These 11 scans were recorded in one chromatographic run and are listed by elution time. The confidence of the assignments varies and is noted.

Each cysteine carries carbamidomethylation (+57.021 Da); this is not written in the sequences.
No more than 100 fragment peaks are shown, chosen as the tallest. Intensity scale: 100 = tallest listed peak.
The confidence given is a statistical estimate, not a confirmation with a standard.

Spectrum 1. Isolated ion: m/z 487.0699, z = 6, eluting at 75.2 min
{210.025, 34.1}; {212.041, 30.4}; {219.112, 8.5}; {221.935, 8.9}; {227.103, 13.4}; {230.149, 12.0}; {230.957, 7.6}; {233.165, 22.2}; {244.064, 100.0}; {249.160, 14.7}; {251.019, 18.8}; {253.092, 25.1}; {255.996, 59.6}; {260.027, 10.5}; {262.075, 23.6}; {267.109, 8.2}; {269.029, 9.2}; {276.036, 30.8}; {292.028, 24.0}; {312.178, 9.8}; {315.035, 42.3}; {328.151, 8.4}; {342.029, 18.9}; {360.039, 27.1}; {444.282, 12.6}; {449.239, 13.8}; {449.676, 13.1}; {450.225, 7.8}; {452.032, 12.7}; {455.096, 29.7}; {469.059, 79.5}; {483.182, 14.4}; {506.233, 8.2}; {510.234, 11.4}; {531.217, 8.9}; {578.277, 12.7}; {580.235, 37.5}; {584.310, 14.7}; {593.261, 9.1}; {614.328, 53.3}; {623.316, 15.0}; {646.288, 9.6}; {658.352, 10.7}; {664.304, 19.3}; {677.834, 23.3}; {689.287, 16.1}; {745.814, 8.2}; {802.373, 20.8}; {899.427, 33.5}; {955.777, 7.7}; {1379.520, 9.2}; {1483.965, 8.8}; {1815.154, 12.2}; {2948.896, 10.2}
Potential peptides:
* NVVHDSALFPTEHDPETKPSHEHHR as its M+1 isotope [highly likely]
Peaks accounted for: 312.178 (y2+); 449.239 (y3+); 578.277 (y4+); 677.834 (y11++); 802.373 (y6+); 899.427 (y7+)

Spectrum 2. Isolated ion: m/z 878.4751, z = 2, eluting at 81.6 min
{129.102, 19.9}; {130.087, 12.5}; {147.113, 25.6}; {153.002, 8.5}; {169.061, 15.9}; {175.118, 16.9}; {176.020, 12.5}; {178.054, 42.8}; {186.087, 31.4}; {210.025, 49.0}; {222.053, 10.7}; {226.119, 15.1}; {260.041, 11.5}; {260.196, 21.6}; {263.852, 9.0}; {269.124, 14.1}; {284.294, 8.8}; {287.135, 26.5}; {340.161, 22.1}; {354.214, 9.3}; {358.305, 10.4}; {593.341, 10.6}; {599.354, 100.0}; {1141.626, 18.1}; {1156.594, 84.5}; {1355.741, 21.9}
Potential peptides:
* GQTIDVLGRTDPNQIK as its M+1 isotope [highly likely]
Peaks accounted for: 129.102 (y1-H2O+); 130.087 (y1-NH3+); 147.113 (y1+); 169.061 (b2-NH3+); 186.087 (b2+); 260.196 (y2+); 269.124 (b3-H2O+); 287.135 (b3+); 340.161 (internal PNQ); 599.354 (y5+); 1141.626 (y10+); 1156.594 (b11+); 1355.741 (y12+)

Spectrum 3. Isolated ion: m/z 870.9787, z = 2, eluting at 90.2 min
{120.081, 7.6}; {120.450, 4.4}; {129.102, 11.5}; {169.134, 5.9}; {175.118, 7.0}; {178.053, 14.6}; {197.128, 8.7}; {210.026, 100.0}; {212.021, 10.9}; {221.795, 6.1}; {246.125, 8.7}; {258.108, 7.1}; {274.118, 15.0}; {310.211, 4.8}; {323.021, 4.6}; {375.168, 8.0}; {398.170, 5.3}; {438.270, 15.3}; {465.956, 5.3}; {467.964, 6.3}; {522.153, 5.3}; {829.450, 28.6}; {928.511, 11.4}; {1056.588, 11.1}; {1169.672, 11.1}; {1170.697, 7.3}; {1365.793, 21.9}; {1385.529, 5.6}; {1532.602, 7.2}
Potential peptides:
* SWTPVLQVPQRTAEK as its M+1 isotope [highly likely]
Peaks accounted for: 129.102 (y1-H2O+); 246.125 (a2+); 274.118 (b2+); 310.211 (internal PVL); 375.168 (b3+); 438.270 (internal PVLQ); 829.450 (y7+); 928.511 (y8+); 1056.588 (y9+); 1169.672 (y10+); 1365.793 (y12+)

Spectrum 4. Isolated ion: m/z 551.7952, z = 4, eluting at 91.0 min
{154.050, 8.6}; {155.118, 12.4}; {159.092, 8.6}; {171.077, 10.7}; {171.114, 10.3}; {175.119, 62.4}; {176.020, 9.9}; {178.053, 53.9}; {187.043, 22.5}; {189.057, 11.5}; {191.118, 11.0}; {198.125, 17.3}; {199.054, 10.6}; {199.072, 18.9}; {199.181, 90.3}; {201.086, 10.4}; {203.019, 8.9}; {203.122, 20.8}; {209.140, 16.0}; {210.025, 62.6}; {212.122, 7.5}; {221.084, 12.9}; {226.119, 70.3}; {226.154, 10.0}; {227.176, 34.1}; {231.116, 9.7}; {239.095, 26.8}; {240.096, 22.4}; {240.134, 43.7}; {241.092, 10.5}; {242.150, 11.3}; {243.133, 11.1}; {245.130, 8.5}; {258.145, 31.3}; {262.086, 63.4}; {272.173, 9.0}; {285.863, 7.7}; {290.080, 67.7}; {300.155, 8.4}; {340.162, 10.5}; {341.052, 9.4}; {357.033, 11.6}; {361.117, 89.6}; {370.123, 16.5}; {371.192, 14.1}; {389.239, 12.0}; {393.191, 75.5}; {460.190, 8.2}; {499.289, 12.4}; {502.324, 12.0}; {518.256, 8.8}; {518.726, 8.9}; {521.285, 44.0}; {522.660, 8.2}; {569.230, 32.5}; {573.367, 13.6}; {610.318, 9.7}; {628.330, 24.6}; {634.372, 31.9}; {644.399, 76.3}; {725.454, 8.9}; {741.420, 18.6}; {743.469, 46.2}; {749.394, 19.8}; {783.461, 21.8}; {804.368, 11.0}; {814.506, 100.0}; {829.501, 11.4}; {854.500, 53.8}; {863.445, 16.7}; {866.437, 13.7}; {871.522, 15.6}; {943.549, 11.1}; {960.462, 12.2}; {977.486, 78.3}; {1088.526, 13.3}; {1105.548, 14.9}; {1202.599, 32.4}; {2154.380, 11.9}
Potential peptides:
* IIEKGLEAFPQNNDLKSMR as its M+1 isotope [almost certain]
Peaks accounted for: 175.119 (y1+); 199.181 (a2+); 227.176 (b2+); 300.155 (internal GLE); 340.162 (internal PQN); 371.192 (internal GLEA); 393.191 (y3+); 521.285 (y4+); 569.230 (internal PQNND); 634.372 (y5+); 749.394 (y6+); 783.461 (b7+); 854.500 (b8+); 863.445 (y7+); 960.462 (y8-NH3+); 977.486 (y8+); 1088.526 (y9-NH3+); 1105.548 (y9+); 1202.599 (y10+)

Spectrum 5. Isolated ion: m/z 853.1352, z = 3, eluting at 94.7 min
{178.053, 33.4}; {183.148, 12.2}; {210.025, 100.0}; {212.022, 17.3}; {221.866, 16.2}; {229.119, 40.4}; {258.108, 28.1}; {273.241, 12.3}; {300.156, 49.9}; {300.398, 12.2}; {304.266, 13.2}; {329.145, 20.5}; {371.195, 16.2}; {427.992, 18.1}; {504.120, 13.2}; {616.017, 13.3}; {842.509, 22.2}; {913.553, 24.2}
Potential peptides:
* LDAAATYDPLYAKHLAPTLAQGKK as its M+1 isotope [about even]
Peaks accounted for: 229.119 (b2+); 258.108 (internal DAA); 300.156 (b3+); 329.145 (internal DAAA); 371.195 (b4+); 842.509 (y8+); 913.553 (y9+)

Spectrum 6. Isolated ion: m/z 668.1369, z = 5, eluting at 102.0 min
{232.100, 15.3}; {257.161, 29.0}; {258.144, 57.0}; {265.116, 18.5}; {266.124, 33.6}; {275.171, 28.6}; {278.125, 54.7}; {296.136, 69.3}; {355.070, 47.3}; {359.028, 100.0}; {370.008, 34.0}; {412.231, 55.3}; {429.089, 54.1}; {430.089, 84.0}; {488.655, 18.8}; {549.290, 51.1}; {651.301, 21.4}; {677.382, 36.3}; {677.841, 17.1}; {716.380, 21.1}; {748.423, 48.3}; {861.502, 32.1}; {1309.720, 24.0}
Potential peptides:
* SAHYVRPPTDRDFPATIEEYELAKHHQK as its M+1 isotope [highly likely]
Peaks accounted for: 257.161 (y2-H2O+); 258.144 (y2-NH3+); 266.124 (internal HQ); 275.171 (y2+); 278.125 (b3-H2O+); 296.136 (b3+); 412.231 (y3+); 549.290 (y4+); 677.382 (y5+); 748.423 (y6+); 861.502 (y7+)

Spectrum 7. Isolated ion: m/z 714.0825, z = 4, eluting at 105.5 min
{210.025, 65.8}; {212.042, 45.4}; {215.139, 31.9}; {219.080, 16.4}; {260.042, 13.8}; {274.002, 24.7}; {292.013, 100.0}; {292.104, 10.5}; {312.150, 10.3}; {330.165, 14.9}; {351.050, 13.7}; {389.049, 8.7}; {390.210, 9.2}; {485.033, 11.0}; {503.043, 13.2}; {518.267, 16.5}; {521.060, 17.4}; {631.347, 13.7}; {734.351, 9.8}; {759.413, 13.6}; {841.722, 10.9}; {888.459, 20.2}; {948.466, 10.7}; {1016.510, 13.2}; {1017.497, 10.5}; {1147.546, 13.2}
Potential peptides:
* LTDMFADSERHSKWMQEQIQQSR as its M+2 isotope [more likely than not]
* LTDMFADSERHSKWMQ[+0.9840]EQIQQSR as its M+1 isotope [less likely]
Deamidation and a 13C precursor both add about 1 Da.
Peaks accounted for (top candidate): 215.139 (b2+); 312.150 (b3-H2O+); 330.165 (b3+); 390.210 (y3+); 518.267 (y4+); 631.347 (y5+); 759.413 (y6+); 888.459 (y7+); 1016.510 (y8+); 1147.546 (y9+)

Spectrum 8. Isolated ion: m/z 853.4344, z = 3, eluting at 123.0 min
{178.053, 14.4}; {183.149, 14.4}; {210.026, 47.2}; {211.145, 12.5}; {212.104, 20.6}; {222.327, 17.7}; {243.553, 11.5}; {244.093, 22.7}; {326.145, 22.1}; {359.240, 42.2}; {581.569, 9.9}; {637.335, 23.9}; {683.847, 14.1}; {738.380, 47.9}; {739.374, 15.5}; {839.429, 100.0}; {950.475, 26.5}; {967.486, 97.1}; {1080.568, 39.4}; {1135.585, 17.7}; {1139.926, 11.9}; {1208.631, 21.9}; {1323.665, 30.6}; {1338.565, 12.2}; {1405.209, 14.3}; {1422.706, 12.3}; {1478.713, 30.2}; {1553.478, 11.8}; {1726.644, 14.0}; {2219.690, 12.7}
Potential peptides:
* IPNNPREWQVDQLQTTYDAIR as its M+1 isotope [almost certain]
Peaks accounted for: 183.149 (a2+); 211.145 (b2+); 212.104 (internal PN); 244.093 (internal DQ); 326.145 (internal PNN); 359.240 (y3+); 637.335 (y5+); 738.380 (y6+); 739.374 (b12++); 839.429 (y7+); 950.475 (y8-NH3+); 967.486 (y8+); 1080.568 (y9+); 1135.585 (b9+); 1208.631 (y10+); 1323.665 (y11+); 1422.706 (y12+)

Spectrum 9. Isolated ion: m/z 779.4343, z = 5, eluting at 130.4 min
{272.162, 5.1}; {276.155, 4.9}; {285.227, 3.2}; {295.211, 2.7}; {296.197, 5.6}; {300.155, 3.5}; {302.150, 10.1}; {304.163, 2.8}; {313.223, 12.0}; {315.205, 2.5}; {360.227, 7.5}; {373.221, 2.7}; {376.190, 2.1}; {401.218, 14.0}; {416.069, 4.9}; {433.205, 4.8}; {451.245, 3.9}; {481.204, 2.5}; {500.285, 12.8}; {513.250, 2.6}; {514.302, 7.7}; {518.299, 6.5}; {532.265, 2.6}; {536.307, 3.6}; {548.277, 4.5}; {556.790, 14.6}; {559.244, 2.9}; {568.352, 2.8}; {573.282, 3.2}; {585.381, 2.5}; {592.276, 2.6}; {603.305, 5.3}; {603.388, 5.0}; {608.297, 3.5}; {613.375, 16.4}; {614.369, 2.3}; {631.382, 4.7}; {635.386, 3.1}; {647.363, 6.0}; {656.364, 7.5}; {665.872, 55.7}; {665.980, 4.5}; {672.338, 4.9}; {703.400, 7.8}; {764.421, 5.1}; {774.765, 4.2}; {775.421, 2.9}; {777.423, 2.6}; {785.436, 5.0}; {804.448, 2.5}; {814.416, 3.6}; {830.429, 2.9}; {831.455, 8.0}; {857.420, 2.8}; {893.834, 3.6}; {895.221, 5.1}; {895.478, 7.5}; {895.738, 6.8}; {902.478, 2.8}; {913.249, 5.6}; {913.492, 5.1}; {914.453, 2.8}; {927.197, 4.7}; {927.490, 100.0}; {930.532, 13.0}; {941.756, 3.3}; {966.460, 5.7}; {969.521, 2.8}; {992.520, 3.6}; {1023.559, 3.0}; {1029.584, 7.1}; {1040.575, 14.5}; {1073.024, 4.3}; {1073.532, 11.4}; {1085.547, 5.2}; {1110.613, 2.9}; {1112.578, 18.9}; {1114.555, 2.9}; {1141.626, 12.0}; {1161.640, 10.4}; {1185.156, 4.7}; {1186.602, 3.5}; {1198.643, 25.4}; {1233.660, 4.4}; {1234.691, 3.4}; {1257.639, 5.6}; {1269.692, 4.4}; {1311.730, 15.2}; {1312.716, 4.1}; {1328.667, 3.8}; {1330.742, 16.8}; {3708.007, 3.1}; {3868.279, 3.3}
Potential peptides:
* KLAPIETSMRTEVLPVVIRPPTSYVPNHEVFLEK as its M+3 isotope [highly likely]
Peaks accounted for: 276.155 (y2+); 285.227 (a3+); 295.211 (b3-H2O+); 296.197 (b3-NH3+); 313.223 (b3+); 451.245 (y7++); 518.299 (y4-H2O+); 536.307 (y4+); 548.277 (y9-NH3++); 556.790 (y9++); 635.386 (y5+); 764.421 (y6+); 775.421 (precursor-NH3^5); 785.436 (b14++); 830.429 (y14++); 893.834 (b24+++); 1110.613 (b10-NH3+); 1112.578 (y9+)

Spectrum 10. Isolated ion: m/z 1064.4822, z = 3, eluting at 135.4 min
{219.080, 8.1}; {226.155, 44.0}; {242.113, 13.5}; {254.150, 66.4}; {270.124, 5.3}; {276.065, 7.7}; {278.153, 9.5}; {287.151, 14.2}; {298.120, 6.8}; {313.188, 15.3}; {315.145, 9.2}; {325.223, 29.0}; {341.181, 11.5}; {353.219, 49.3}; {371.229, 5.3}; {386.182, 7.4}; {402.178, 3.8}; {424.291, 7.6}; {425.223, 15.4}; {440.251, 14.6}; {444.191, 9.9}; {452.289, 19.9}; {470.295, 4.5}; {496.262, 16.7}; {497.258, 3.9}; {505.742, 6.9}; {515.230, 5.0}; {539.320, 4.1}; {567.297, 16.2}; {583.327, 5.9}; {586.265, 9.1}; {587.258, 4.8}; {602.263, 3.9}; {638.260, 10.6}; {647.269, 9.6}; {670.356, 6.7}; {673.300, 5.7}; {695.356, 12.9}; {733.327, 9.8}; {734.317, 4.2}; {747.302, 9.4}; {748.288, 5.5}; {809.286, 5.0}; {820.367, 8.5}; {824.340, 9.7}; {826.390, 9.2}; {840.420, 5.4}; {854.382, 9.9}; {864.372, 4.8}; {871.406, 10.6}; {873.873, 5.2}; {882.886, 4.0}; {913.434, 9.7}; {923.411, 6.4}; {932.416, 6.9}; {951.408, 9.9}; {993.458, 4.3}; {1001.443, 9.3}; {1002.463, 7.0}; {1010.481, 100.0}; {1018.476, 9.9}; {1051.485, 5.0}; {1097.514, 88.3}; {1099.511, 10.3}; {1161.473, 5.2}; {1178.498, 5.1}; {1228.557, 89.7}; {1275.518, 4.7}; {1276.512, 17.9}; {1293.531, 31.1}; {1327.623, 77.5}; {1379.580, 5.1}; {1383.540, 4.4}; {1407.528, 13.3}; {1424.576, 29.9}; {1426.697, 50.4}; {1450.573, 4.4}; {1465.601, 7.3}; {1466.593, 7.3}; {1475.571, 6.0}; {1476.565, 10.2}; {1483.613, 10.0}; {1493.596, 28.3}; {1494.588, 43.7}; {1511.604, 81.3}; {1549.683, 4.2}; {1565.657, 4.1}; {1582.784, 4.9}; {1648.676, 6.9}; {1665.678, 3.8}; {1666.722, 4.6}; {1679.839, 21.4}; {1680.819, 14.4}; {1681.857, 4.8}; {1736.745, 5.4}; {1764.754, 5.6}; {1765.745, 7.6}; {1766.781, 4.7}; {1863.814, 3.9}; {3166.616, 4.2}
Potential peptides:
* QWAVRDDFCDMSPGVVVMSPSMQAAFMK as its M+1 isotope [almost certain]
Peaks accounted for: 219.080 (internal MS); 242.113 (internal SPG); 254.150 (internal PGV); 276.065 (internal CD); 278.153 (y2+); 287.151 (a2+); 298.120 (b2-NH3+); 315.145 (b2+); 341.181 (internal SPGV); 353.219 (internal PGVV); 386.182 (b3+); 402.178 (internal MQAA); 425.223 (y3+); 444.191 (internal PSMQ); 452.289 (internal PGVVV); 496.262 (y4+); 505.742 (y9++); 515.230 (internal PSMQA); 567.297 (y5+); 583.327 (internal PGVVVM); 586.265 (internal PSMQAA); 638.260 (b10-H2O++); 647.269 (b10++); 695.356 (y6+); 747.302 (b12-H2O++); 824.340 (b14-H2O++); 826.390 (y7+); 840.420 (y16++); 854.382 (b7-NH3+); 871.406 (b7+); 873.873 (b15-H2O++); 882.886 (b15++); 913.434 (y8+); 923.411 (b16-H2O++); 932.416 (b16++); 993.458 (y9-NH3+); 1001.443 (b8-NH3+); 1010.481 (y9+); 1018.476 (b8+); 1097.514 (y10+); 1161.473 (b9-NH3+); 1178.498 (b9+); 1228.557 (y11+); 1275.518 (b10-H2O+); 1276.512 (b10-NH3+); 1293.531 (b10+); 1327.623 (y12+); 1424.576 (b11+); 1426.697 (y13+); 1483.613 (a12+); 1493.596 (b12-H2O+); 1494.588 (b12-NH3+); 1511.604 (b12+); 1582.784 (y15+); 1665.678 (b14+); 1679.839 (y16+); 1736.745 (a15+); 1764.754 (b15+); 1765.745 (b15+ isotope); 1863.814 (b16+)

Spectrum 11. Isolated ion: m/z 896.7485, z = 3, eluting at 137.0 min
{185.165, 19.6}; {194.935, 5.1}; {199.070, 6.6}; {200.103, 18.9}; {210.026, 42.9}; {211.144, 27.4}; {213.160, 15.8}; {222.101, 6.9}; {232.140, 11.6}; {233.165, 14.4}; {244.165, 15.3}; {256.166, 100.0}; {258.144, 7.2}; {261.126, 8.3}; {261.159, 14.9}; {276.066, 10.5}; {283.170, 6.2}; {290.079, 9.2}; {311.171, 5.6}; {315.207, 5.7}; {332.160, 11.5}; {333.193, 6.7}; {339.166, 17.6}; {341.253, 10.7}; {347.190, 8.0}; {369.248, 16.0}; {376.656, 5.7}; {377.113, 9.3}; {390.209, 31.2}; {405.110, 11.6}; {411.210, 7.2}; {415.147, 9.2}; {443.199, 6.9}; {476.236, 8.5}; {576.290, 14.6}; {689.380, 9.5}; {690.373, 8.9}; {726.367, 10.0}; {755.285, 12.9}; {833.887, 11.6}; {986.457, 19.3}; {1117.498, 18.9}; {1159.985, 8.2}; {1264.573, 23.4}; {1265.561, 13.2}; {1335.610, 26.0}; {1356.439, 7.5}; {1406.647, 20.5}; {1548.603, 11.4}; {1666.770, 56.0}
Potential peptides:
* GVVLFTDCEPYAAFMMEHLEEAK as its M+1 isotope [almost certain]
Peaks accounted for: 185.165 (internal VL-CO); 213.160 (internal VL); 233.165 (internal LF-CO); 256.166 (b3+); 261.126 (internal PY); 261.159 (internal LF); 276.066 (internal DC); 290.079 (internal CE); 332.160 (internal PYA); 341.253 (a4+); 347.190 (y3+); 369.248 (b4+); 377.113 (internal TDC); 405.110 (internal DCE); 476.236 (y4+); 726.367 (y6+); 833.887 (y14++); 986.457 (y8+); 1117.498 (y9+); 1159.985 (y19++); 1264.573 (y10+); 1335.610 (y11+); 1406.647 (y12+); 1666.770 (y14+)

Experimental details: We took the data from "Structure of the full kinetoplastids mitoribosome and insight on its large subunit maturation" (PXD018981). The study covers Leishmania tarentolae and Trypanosoma cruzi cruzi. Cryo-EM study of mitoribosomes purified from the kinetoplastid parasites Leishmania tarentolae and Trypanosoma cruzi. Proteomics of the purified mitoribosome samples identifies their protein composition. The two species are analysed separately, without a treatment comparison. Digestion enzyme: trypsin. The measurements used Q Exactive as the mass spectrometer and HCD for fragmentation.